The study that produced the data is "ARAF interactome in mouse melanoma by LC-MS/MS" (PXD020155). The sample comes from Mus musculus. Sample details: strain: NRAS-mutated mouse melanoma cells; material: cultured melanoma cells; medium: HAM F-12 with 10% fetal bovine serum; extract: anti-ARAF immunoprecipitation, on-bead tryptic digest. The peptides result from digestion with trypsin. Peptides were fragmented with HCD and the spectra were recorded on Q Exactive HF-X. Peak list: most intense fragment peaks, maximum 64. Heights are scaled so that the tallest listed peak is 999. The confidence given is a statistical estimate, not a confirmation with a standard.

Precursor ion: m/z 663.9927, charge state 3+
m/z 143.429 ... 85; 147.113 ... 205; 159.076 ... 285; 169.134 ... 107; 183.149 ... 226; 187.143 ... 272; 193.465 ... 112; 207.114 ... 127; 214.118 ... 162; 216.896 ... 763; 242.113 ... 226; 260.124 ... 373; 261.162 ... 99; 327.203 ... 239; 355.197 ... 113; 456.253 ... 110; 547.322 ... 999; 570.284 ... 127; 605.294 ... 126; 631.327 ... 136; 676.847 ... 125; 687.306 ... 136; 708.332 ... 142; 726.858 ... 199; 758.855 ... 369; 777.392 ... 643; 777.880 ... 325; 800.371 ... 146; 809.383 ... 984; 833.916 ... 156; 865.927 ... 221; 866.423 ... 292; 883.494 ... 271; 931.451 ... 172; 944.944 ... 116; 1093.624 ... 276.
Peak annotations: 147.11 -> y1; 159.08 -> b2; 242.11 -> b3-H2O; 260.12 -> b3; 355.20 -> b4-H2O; 456.25 -> b5-H2O; 570.28 -> y9++; 708.33 -> y11++; 726.86 -> y12-CH4SO++; 758.86 -> y12++; 800.37 -> y13-H2O++; 809.38 -> y13++; 865.93 -> y14++; 866.42 -> y14++ M+1; 931.45 -> y7; 944.94 -> y16++
First choice: TGTITTFEHAHNM(+15.99)RVMK
Confidence: 0.50
Alternative assignments: TGTITTFEHAHNMRVM(+15.99)K, 0.45
Organism: Mus musculus
Measured neutral mass: 1988.956 Da